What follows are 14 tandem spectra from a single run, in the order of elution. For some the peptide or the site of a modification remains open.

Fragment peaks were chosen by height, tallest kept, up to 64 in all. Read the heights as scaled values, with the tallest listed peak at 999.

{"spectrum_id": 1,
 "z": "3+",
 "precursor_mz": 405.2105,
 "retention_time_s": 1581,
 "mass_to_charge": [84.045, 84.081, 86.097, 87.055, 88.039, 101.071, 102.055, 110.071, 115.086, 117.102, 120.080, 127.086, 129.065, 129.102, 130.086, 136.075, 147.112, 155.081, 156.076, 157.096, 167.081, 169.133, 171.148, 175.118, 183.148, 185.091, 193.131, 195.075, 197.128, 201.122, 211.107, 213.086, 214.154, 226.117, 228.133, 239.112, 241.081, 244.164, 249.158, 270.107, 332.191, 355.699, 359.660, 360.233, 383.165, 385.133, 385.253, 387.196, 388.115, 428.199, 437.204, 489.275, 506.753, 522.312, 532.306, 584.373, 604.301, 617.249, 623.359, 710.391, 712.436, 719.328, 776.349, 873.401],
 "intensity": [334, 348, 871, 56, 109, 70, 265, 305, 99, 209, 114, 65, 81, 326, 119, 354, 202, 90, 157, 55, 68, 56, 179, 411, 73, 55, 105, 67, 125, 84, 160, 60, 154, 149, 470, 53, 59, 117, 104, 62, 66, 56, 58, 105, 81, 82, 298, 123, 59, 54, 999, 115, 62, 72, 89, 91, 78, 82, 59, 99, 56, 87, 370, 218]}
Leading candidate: VQIPGDDEGKR (confidence 99%)
Modifications: none; Theoretical neutral mass: 1212.6099 Da; Precursor error: -0.2 ppm; Explained intensity: 51%; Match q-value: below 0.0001
What each peak is: 175.118 [y1] | 360.233 [y3] | 489.275 [y4] | 604.301 [y5] | 719.328 [y6] | 776.349 [y7] | 873.401 [y8] | 437.204 [y8++] | 228.133 [b2] | 428.199 [y8-H2O++] | 211.107 [b2-NH3] | 270.107 [internal PGD] | 385.133 [internal PGDD] | 84.045 [E-H2O immonium] | 84.081 [K-NH3 immonium] | 86.097 [L/I immonium] | 88.039 [D immonium] | 101.071 [Q immonium] | 102.055 [E immonium]

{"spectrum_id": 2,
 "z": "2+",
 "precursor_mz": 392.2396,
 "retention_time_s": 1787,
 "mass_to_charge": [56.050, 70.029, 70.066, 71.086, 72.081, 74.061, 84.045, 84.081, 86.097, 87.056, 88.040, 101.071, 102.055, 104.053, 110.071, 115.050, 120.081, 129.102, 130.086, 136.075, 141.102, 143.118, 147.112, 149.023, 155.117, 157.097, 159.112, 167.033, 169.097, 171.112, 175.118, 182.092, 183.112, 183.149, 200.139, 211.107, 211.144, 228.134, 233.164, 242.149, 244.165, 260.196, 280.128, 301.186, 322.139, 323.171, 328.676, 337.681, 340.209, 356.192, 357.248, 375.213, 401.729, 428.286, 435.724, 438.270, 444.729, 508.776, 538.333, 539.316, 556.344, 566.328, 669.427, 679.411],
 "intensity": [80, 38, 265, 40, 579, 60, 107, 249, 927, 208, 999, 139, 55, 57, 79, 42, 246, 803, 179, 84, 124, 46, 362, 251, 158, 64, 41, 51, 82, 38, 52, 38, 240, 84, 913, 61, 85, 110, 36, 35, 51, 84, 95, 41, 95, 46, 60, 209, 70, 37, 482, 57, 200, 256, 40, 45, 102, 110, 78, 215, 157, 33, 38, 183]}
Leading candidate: NLQAPLK (confidence 99%)
Modifications: none; Theoretical neutral mass: 782.4650 Da; Precursor error: -0.5 ppm; Explained intensity: 51%; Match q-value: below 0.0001
What each peak is: 147.112 [y1] | 260.196 [y2] | 357.248 [y3] | 428.286 [y4] | 556.344 [y5] | 669.427 [y6] | 228.134 [b2] | 356.192 [b3] | 129.102 [y1-H2O] | 130.086 [y1-NH3] | 539.316 [y5-NH3] | 211.107 [b2-NH3] | 87.056 [a1] | 200.139 [a2] | 70.066 [P immonium] | 84.045 [Q-NH3 immonium] | 84.081 [K-NH3 immonium] | 86.097 [L/I immonium] | 101.071 [Q immonium]

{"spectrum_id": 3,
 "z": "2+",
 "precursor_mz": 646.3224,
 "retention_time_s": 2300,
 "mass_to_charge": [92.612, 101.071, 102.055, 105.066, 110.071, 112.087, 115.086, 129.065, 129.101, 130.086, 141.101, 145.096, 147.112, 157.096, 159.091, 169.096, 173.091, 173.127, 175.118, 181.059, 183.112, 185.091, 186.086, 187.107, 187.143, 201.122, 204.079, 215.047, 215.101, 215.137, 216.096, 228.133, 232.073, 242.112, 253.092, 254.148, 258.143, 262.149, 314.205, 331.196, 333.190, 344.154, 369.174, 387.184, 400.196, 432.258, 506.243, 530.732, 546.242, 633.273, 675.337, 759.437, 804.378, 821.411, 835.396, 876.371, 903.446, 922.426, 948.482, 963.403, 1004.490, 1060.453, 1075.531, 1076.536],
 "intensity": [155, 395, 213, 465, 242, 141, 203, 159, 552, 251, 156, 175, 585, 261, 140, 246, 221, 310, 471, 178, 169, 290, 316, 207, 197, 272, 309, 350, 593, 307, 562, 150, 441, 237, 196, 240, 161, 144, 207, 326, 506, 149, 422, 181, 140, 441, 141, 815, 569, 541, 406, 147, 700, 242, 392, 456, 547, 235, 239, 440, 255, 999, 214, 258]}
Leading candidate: SQQISELTEEK (confidence 90%)
Modifications: none; Theoretical neutral mass: 1290.6303 Da; Precursor error: -0.1 ppm; Explained intensity: 20%; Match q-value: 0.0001
What each peak is: 147.112 [y1] | 506.243 [y4] | 835.396 [y7] | 948.482 [y8] | 1076.536 [y9] | 216.096 [b2] | 344.154 [b3] | 129.101 [y1-H2O] | 130.086 [y1-NH3] | 258.143 [y2-H2O] | 387.184 [y3-H2O] | 101.071 [Q immonium] | 102.055 [E immonium]
Further peaks fit a co-eluting peptide: VDATVENEVASR, charge 2, m/z 645.32; its peaks: 175.118 [y1] | 215.101 [b2] | 262.149 [y2] | 675.337 [y6] | 804.378 [y7] | 903.446 [y8] | 1004.490 [y9] | 1075.531 [y10]

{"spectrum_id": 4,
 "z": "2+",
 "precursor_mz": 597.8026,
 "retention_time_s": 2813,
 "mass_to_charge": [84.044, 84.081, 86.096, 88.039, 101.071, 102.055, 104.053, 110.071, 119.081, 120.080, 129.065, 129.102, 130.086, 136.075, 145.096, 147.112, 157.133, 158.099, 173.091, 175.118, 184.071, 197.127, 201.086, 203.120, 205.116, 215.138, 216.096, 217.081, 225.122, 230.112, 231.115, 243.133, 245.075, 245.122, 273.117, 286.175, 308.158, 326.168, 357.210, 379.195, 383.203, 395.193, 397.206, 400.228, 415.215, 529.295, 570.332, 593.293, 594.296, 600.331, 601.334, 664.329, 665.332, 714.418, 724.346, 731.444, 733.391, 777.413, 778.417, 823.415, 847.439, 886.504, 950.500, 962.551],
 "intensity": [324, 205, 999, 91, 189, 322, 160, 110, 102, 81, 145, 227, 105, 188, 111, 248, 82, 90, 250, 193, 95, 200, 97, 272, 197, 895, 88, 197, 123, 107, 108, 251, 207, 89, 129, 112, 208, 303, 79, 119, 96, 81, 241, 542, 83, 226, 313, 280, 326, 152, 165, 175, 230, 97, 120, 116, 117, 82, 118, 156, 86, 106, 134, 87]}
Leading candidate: GSGAVVAETEFK (confidence 90%)
Modifications: none; Theoretical neutral mass: 1193.5928 Da; Precursor error: -1.8 ppm; Explained intensity: 17%; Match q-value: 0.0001
What each peak is: 147.112 [y1] | 724.346 [y6] | 823.415 [y7] | 273.117 [b4] | 129.102 [y1-H2O] | 130.086 [y1-NH3] | 184.071 [b3-H2O] | 245.122 [a4] | 84.044 [E-H2O immonium] | 84.081 [K-NH3 immonium] | 102.055 [E immonium] | 120.080 [F immonium]
Further peaks fit a co-eluting peptide: EITALAPTTM[Oxidation]K, charge 2, m/z 596.32; its peaks: 243.133 [b2] | 395.193 [y3] | 593.293 [y5] | 664.329 [y6] | 777.413 [y7]

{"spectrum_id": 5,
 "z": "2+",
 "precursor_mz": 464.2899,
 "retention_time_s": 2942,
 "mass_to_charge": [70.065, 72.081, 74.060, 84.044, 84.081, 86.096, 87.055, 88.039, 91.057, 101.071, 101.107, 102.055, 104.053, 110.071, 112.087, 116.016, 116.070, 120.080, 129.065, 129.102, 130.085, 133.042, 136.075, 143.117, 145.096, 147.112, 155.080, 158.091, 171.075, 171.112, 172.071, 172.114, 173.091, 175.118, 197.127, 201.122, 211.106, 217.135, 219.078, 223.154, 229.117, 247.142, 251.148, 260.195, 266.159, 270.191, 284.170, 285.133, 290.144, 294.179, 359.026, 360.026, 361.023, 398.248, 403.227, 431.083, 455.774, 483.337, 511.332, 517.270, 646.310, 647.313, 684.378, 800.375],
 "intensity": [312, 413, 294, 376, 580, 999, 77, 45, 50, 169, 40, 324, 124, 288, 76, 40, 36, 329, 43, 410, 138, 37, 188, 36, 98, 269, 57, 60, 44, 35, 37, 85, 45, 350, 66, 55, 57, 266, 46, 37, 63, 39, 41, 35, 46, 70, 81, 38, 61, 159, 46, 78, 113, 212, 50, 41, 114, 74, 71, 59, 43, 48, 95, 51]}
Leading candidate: RLELQIR (confidence 70%) or none of these (confidence 30%)
What each peak is: 175.118 [y1] | 270.191 [b2] | 158.091 [y1-NH3] | 455.774 [precursor-NH3++] | 84.044 [E-H2O immonium] | 86.096 [L/I immonium] | 101.071 [Q immonium] | 102.055 [E immonium] | 112.087 [R-NH3 immonium]
Further peaks fit a co-eluting peptide: RLQLTEENLDR, charge 3, m/z 462.92; its peaks: 290.144 [y2] | 398.248 [b3] | 403.227 [y3] | 511.332 [b4] | 517.270 [y4]

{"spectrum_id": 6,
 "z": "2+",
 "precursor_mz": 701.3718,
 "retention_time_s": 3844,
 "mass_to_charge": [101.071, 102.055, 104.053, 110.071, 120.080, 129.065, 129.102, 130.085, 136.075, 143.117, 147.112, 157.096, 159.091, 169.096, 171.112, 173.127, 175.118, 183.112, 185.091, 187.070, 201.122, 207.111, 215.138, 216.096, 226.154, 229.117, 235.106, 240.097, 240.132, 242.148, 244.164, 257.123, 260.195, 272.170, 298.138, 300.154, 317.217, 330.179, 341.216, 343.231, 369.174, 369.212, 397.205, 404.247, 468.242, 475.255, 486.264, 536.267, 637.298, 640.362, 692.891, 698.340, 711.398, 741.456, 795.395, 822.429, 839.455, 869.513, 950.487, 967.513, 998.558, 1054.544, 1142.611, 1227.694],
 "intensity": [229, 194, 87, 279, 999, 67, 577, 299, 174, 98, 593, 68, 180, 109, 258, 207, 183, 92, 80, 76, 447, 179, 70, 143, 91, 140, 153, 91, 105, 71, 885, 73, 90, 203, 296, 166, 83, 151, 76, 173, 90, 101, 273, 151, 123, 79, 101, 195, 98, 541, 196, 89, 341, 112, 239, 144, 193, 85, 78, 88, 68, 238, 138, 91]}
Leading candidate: LSFSQQAPAEVPK (confidence 99%)
Modifications: none; Theoretical neutral mass: 1400.7300 Da; Precursor error: -0.7 ppm; Explained intensity: 68%; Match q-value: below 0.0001
What each peak is: 147.112 [y1] | 244.164 [y2] | 343.231 [y3] | 640.362 [y6] | 711.398 [y7] | 839.455 [y8] | 967.513 [y9] | 1054.544 [y10] | 201.122 [b2] | 129.102 [y1-H2O] | 130.085 [y1-NH3] | 226.154 [y2-H2O] | 822.429 [y8-NH3] | 950.487 [y9-NH3] | 475.255 [y9-H2O++] | 183.112 [b2-H2O] | 330.179 [b3-H2O] | 173.127 [a2] | 169.096 [internal AP] | 207.111 [internal SF-CO] | 216.096 [internal SQ] | 229.117 [internal EV] | 235.106 [internal SF] | 240.132 [internal APA] | 257.123 [internal QQ] | 298.138 [internal PAE] | 300.154 [internal AEV] | 369.174 [internal APAE] | 397.205 [internal PAEV] | 101.071 [Q immonium] | 102.055 [E immonium] | 120.080 [F immonium]
Further peaks fit a co-eluting peptide: RLTVTGLQESGLK, charge 2, m/z 701.41; its peaks: 260.195 [y2] | 317.217 [y3] | 404.247 [y4] | 741.456 [b7] | 869.513 [b8] | 998.558 [b9] | 1142.611 [b11]

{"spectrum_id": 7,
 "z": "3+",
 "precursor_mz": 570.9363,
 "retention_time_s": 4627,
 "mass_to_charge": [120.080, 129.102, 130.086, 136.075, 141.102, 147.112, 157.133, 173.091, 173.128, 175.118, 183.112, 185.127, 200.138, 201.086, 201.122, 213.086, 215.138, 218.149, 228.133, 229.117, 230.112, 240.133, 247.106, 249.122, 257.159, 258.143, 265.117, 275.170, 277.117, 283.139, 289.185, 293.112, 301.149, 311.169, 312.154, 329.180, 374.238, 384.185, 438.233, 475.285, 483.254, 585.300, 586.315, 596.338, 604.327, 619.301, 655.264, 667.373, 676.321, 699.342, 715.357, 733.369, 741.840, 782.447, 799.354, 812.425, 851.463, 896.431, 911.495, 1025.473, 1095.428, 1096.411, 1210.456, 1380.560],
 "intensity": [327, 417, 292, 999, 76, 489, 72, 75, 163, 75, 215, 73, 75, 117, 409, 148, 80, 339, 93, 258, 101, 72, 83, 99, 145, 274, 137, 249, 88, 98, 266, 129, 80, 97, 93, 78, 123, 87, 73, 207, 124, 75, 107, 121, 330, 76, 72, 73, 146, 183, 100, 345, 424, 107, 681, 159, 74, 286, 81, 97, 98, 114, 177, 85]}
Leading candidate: IDMNMRDEGFNVAAK (confidence 99%)
Modifications: none; Theoretical neutral mass: 1709.7865 Da; Precursor error: +0.3 ppm; Explained intensity: 36%; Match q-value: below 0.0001
What each peak is: 147.112 [y1] | 218.149 [y2] | 289.185 [y3] | 619.301 [y11++] | 676.321 [y12++] | 741.840 [y13++] | 799.354 [y14++] | 229.117 [b2] | 129.102 [y1-H2O] | 130.086 [y1-NH3] | 200.138 [y2-H2O] | 201.122 [a2] | 120.080 [F immonium]
Further peaks fit a co-eluting peptide: VTQATLAEYEETVQK, charge 3, m/z 570.63; its peaks: 275.170 [y2] | 329.180 [b3] | 374.238 [y3] | 475.285 [y4] | 604.327 [y5] | 733.369 [y6] | 896.431 [y7] | 1025.473 [y8]

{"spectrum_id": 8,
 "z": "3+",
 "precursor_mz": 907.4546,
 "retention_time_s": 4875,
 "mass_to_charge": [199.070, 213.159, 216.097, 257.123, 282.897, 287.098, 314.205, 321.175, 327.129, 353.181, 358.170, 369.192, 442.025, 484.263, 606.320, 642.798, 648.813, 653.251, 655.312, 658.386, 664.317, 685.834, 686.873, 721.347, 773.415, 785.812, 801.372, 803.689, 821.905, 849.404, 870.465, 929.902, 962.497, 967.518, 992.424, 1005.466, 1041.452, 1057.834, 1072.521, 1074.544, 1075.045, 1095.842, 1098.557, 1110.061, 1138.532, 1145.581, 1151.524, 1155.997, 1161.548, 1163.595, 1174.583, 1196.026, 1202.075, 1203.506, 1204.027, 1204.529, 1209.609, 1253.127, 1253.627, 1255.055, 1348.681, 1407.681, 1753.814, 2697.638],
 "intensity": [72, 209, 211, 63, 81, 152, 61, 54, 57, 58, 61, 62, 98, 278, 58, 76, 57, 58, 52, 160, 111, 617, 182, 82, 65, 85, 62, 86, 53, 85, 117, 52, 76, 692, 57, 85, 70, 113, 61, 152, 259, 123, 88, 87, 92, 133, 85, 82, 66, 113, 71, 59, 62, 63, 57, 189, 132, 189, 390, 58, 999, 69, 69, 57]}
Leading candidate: SQSGAAAPRPPGTTAGSQMPPDLLEQR (confidence 99%)
Modifications: none; Theoretical neutral mass: 2719.3348 Da; Precursor error: +2.6 ppm; Explained intensity: 44%; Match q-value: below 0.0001
What each peak is: 658.386 [y5] | 773.415 [y6] | 870.465 [y7] | 967.518 [y8] | 484.263 [y8++] | 1098.557 [y9] | 685.834 [y12++] | 1074.544 [y20++] | 1110.061 [y21++] | 1145.581 [y22++] | 1253.127 [y25++] | 216.097 [b2] | 1407.681 [b16] | 1753.814 [b19] | 648.813 [y11-NH3++] | 199.070 [b2-NH3] | 353.181 [internal PPGT] | 1075.045 [y20++ 13C] | 1253.627 [y25++ 13C]

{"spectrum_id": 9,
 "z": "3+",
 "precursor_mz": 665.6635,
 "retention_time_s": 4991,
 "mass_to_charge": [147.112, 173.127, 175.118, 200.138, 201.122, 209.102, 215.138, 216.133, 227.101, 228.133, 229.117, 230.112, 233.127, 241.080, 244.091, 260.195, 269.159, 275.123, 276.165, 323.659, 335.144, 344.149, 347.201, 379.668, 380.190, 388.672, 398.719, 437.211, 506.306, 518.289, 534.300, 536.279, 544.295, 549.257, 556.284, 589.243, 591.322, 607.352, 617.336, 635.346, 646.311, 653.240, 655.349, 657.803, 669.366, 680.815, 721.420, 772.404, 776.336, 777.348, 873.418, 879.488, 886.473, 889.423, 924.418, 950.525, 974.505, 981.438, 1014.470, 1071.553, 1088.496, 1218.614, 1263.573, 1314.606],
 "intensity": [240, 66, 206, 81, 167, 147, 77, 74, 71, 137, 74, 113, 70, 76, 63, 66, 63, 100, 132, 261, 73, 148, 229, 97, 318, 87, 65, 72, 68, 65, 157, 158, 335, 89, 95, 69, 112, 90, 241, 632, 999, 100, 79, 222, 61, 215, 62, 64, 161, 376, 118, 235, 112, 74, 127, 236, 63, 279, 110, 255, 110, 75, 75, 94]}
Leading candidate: RTYITPPGQGFMPSDTAR (confidence 99%)
Modifications: none; Theoretical neutral mass: 1993.9680 Da; Precursor error: +0.3 ppm; Explained intensity: 52%; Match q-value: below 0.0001
What each peak is: 175.118 [y1] | 347.201 [y3] | 549.257 [y5] | 646.311 [y6] | 323.659 [y6++] | 777.348 [y7] | 924.418 [y8] | 981.438 [y9] | 1263.573 [y12] | 680.815 [y13++] | 534.300 [b4] | 635.346 [b5] | 886.473 [b8] | 1071.553 [b10] | 536.279 [b10++] | 1218.614 [b11] | 617.336 [b5-H2O] | 506.306 [a4] | 607.352 [a5] | 215.138 [internal IT] | 380.190 [internal PPGQ] | 437.211 [internal PPGQG]

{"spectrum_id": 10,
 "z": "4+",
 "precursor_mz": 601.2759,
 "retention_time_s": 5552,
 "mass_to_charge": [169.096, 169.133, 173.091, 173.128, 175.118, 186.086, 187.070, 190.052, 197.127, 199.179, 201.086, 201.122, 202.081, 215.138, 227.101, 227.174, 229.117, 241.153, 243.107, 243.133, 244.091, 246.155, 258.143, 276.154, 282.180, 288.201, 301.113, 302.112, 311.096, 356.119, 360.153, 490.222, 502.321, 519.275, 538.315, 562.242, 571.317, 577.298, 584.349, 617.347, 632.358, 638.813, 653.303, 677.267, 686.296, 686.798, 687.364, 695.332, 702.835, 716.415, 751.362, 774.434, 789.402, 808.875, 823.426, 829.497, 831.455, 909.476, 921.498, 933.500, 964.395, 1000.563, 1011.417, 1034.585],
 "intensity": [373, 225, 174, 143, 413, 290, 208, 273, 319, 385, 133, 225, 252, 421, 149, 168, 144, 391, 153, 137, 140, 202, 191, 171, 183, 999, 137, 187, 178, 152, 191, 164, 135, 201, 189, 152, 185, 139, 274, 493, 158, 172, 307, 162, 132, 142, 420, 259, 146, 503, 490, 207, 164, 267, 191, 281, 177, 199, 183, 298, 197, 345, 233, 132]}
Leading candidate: ADGQVWEDPVESEHKYEDLR (confidence 99%)
Modifications: none; Theoretical neutral mass: 2401.0822 Da; Precursor error: -3.2 ppm; Explained intensity: 23%; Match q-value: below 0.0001
What each peak is: 175.118 [y1] | 288.201 [y2] | 695.332 [y5] | 823.426 [y6] | 653.303 [y10++] | 702.835 [y11++] | 751.362 [y12++] | 808.875 [y13++] | 187.070 [b2] | 244.091 [b3] | 301.113 [internal DGQ]

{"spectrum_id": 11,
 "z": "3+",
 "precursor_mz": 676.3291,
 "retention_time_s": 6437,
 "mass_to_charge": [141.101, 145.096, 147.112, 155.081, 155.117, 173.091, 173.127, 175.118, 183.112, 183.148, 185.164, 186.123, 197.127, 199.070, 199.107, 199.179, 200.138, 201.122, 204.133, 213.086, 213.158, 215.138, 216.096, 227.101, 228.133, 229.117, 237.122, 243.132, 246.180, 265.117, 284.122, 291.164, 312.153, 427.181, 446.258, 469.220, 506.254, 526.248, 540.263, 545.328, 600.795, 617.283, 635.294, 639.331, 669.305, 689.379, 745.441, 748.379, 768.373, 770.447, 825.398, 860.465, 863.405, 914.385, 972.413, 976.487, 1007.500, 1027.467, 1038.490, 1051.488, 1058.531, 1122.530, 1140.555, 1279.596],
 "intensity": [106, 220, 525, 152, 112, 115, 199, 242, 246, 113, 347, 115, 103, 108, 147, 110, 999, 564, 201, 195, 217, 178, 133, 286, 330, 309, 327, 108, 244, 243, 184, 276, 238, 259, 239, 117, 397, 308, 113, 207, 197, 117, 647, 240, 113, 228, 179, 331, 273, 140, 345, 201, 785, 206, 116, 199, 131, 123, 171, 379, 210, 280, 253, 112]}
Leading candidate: VPDVDIEGPEIDIESQSGK (confidence 99%)
Modifications: none; Theoretical neutral mass: 2025.9742 Da; Precursor error: -4.3 ppm; Explained intensity: 40%; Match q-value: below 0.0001
What each peak is: 147.112 [y1] | 204.133 [y2] | 291.164 [y3] | 506.254 [y5] | 635.294 [y6] | 748.379 [y7] | 863.405 [y8] | 976.487 [y9] | 197.127 [b2] | 312.153 [b3] | 526.248 [b5] | 639.331 [b6] | 768.373 [b7] | 825.398 [b8] | 1051.488 [b10] | 1279.596 [b12] | 186.123 [y2-H2O] | 617.283 [y6-H2O] | 284.122 [internal EGP] | 427.181 [internal PDVD] | 540.263 [internal PDVDI] | 669.305 [internal PDVDIE]
Further peaks fit a co-eluting peptide: NLDM[Oxidation]DSIVAEVK, charge 2, m/z 675.34; its peaks: 228.133 [b2] | 246.180 [y2] | 446.258 [y4] | 545.328 [y5] | 745.441 [y7] | 860.465 [y8] | 1007.500 [y9] | 1122.530 [y10]

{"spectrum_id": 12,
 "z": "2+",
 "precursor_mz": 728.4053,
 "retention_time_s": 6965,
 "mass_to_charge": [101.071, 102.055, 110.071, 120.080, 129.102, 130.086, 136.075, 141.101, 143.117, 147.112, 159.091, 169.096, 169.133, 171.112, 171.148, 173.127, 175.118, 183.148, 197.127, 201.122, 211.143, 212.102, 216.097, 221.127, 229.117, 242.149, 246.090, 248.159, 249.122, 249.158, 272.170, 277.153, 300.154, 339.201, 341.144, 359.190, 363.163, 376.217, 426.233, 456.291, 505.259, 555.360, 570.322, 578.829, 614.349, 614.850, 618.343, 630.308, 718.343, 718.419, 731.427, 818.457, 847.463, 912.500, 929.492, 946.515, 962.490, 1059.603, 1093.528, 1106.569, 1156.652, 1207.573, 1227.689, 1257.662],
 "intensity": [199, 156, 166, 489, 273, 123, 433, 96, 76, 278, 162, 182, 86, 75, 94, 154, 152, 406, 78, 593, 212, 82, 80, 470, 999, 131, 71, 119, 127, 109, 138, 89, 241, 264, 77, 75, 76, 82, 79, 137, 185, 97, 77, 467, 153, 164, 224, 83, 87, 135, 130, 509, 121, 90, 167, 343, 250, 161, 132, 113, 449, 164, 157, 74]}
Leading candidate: VEAPLQSLLEQTK (confidence 99%)
Modifications: none; Theoretical neutral mass: 1454.7981 Da; Precursor error: -1.4 ppm; Explained intensity: 62%; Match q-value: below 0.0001
What each peak is: 147.112 [y1] | 248.159 [y2] | 376.217 [y3] | 505.259 [y4] | 618.343 [y5] | 731.427 [y6] | 818.457 [y7] | 946.515 [y8] | 1059.603 [y9] | 1156.652 [y10] | 578.829 [y10++] | 1227.689 [y11] | 614.349 [y11++] | 229.117 [b2] | 300.154 [b3] | 129.102 [y1-H2O] | 130.086 [y1-NH3] | 359.190 [y3-NH3] | 929.492 [y8-NH3] | 570.322 [y10-NH3++] | 201.122 [a2] | 141.101 [internal AP-CO] | 169.096 [internal AP] | 183.148 [internal PL-CO] | 211.143 [internal PL] | 216.097 [internal QS] | 242.149 [internal LQ] | 339.201 [internal PLQ] | 426.233 [internal PLQS] | 101.071 [Q immonium] | 102.055 [E immonium] | 614.850 [y11++ 13C]

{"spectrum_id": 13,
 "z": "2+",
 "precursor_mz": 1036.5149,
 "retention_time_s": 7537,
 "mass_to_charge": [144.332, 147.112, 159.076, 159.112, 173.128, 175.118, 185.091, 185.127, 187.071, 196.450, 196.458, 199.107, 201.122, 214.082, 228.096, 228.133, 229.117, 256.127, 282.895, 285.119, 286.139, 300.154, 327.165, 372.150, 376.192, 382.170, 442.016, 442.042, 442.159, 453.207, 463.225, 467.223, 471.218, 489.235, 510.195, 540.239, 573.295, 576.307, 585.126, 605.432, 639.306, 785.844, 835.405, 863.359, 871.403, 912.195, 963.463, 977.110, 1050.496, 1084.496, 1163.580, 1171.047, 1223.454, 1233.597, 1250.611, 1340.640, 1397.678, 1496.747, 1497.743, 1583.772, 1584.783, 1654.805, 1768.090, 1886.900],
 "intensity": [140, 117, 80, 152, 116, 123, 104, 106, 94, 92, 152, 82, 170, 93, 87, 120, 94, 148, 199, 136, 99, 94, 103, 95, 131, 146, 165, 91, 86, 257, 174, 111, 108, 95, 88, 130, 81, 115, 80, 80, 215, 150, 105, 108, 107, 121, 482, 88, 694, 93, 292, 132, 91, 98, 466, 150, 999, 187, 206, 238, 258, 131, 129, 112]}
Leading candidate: SVSGSASVFSLSGAMQLSGGSR (confidence 90%)
Modifications: none; Theoretical neutral mass: 2071.0004 Da; Precursor error: +7.2 ppm; Explained intensity: 52%; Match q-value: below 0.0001
What each peak is: 175.118 [y1] | 376.192 [y4] | 463.225 [y5] | 576.307 [y6] | 835.405 [y8] | 963.463 [y10] | 1050.496 [y11] | 1163.580 [y12] | 1250.611 [y13] | 1397.678 [y14] | 1496.747 [y15] | 1583.772 [y16] | 1654.805 [y17] | 256.127 [b3-H2O] | 471.218 [b6-H2O] | 159.112 [a2] | 159.076 [internal SA] | 173.128 [internal SL-CO] | 201.122 [internal SL] | 1497.743 [y15 13C] | 1584.783 [y16 13C]

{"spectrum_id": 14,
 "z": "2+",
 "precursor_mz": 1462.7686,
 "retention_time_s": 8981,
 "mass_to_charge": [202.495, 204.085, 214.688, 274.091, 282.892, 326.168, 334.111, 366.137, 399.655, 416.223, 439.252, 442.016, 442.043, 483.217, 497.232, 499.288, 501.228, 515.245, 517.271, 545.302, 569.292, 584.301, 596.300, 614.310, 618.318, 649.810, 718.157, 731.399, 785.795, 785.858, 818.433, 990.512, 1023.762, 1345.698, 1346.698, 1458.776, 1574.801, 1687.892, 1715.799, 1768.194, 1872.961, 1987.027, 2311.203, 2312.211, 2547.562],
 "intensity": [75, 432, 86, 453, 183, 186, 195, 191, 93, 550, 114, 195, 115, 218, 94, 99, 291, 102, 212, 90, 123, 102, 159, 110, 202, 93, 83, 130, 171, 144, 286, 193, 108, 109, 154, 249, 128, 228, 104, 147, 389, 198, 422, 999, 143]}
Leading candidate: VGSAADIPLDIGELDLNQLTASLTTPSGR (confidence 90%)
Modifications: none; Theoretical neutral mass: 2923.5138 Da; Precursor error: +3.0 ppm; Explained intensity: 54%; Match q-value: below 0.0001
What each peak is: 416.223 [y4] | 517.271 [y5] | 618.318 [y6] | 731.399 [y7] | 818.433 [y8] | 990.512 [y10] | 1345.698 [y13] | 1458.776 [y14] | 1872.961 [y18] | 2311.203 [y22] | 501.228 [b6] | 614.310 [b7] | 483.217 [b6-H2O] | 596.300 [b7-H2O] | 326.168 [internal DIP] | 439.252 [internal DIPL] | 1346.698 [y13 13C] | 2312.211 [y22 13C]

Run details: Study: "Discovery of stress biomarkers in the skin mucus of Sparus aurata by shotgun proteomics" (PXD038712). Organism: Sparus aurata. Skin mucus diluted, solubilised with DTT/EDTA buffer, cleaned up with a 2D clean-up kit, SP3 preparation, trypsin/LysC digestion; nanoLC C18 (50 cm) on Q Exactive, positive DDA top-10 HCD. Sample details: material: skin mucus; treatment: hypoxia. The protein sample was treated with trypsin for digestion. Acquisition was done on Q Exactive.